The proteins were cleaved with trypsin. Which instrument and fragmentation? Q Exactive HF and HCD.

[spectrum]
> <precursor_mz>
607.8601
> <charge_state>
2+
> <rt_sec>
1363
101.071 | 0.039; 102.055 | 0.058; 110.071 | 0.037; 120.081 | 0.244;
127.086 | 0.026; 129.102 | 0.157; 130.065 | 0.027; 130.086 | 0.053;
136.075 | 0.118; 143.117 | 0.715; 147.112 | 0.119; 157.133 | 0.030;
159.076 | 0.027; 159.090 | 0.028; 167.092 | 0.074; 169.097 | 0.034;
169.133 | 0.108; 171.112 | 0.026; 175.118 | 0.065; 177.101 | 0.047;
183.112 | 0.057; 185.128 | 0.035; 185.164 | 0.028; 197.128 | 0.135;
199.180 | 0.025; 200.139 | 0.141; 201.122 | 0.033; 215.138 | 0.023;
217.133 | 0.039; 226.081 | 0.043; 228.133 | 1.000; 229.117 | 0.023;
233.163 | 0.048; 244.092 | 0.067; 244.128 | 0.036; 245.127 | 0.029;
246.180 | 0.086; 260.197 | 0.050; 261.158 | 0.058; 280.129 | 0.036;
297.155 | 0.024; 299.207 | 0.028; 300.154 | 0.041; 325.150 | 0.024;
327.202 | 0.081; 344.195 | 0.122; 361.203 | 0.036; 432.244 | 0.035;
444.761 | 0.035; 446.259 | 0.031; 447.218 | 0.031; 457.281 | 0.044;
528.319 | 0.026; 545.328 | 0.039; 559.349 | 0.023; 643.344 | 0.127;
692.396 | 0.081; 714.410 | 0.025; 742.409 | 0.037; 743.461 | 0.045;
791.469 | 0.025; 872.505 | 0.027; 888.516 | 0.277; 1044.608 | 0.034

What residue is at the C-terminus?
Lysine, K.

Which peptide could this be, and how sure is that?
[+57.0215]-IGVPVFLADVK, fairly confident, 85%

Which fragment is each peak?
Imm-F (120.081), y1-H2O (129.102), y1-NH3 (130.086), a1 (143.117), y1 (147.112), internal-LA-CO (157.133), internal-VP-CO (169.133), b1 (171.112), internal-LA (185.128), internal-VP (197.128), a2 (200.139), b2 (228.133), internal-FL-CO (233.163), y2 (246.180), internal-FL (261.158), a3 (299.207), internal-LAD (300.154), b3 (327.202), internal-PVF (344.195), y3 (361.203), y4 (432.244), y8++ (444.761), internal-PVFL (457.281), internal-PVFLA (528.319), y5 (545.328), internal-PVFLAD (643.344), y6 (692.396), y7 (791.469), y8 (888.516), y10 (1044.608)

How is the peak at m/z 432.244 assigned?
m/z: 432.244 | Ion: y4 | Description: the last 4 residues (ADVK), charge 1+

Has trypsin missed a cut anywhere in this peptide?
Zero.